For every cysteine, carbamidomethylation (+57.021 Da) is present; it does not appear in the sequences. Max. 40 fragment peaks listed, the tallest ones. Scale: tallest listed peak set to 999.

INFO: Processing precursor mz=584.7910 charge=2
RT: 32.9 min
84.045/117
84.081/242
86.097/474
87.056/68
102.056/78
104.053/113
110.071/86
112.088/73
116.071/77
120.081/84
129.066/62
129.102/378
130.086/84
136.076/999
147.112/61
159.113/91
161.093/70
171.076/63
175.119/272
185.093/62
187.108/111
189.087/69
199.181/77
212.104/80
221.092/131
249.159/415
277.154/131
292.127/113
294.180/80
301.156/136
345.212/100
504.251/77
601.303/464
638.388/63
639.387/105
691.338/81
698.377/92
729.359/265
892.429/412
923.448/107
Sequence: YLYGAPASGNR
Probability correct: 0.99
Molecular formula: C52H77N15O16 | Error: +0.2 ppm | Intensity explained: 61% | Order not shown by the fragments: Y1-L2, G4-A5, A7-N10
Peak annotations: imm L/I 86.10, imm N 87.06, imm R-NH3 112.09, GA internal 129.07, imm Y 136.08, y1 175.12, YG internal 221.09, a2 249.16, b2 277.15, YGA internal 292.13, y6++ 301.16, y5 504.25, y6 601.30, y8 729.36, y9 892.43

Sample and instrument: Digestion protease: trypsin. Instrument: Q Exactive (fragmentation by HCD).